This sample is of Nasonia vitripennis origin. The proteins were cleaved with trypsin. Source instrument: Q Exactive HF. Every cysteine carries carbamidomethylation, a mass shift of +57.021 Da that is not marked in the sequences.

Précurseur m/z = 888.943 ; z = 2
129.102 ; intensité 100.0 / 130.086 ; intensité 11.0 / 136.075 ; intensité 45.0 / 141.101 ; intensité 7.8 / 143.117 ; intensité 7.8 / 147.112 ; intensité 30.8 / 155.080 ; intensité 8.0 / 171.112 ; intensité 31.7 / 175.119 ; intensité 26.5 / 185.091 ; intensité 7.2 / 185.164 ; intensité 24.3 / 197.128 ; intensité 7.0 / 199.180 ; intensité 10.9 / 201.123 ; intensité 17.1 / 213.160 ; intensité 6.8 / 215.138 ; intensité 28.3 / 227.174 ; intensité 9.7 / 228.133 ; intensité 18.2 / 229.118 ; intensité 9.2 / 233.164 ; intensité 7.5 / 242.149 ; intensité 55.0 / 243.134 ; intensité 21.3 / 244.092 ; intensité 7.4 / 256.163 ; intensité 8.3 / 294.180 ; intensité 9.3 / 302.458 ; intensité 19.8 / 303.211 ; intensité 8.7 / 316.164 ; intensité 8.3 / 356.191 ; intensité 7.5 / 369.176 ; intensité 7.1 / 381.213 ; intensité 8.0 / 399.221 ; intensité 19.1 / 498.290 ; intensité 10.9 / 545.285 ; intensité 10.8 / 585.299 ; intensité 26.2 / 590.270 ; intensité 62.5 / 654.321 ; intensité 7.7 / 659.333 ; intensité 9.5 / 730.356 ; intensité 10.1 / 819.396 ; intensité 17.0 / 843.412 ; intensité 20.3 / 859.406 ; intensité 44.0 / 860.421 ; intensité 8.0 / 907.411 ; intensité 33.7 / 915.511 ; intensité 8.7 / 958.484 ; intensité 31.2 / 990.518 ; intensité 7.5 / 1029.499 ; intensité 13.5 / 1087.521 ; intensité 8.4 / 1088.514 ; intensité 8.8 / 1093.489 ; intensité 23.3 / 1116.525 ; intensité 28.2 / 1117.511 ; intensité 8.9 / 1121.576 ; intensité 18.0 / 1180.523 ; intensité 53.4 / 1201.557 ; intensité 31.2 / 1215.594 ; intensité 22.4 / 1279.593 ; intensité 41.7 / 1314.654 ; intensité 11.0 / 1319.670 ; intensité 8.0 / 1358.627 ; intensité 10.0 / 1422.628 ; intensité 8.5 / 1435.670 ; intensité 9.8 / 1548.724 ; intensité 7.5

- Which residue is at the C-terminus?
  Arginine (R)

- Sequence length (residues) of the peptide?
  Number of residues: 16.

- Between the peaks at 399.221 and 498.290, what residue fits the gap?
  The two peaks differ by 99.069; this matches valine (V), residue mass 99.068.

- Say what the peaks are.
  * 175.119 = y1
* 590.270 = y5
* 907.411 = y8
* 1093.489 = y9
* 1180.523 = y10
* 1279.593 = y11
* 1435.670 = y13
* 243.134 = b2
* 399.221 = b4
* 498.290 = b5
* 316.164 = y3-NH3
* 843.412 = y8-CH4SO
* 1116.525 = y10-CH4SO
* 1215.594 = y11-CH4SO
* 1314.654 = y12-CH4SO
* 381.213 = b4-H2O
* 215.138 = a2
* 256.163 = VGV internal

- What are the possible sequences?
  * ELVGVVSWGM(+15.99)IPCGTR: 0.99

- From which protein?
  chymotrypsin (100118930, A0A7M6UPA8), residues 238 to 253.

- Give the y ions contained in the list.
  y1, y5, y8, y9, y10, y11 and y13.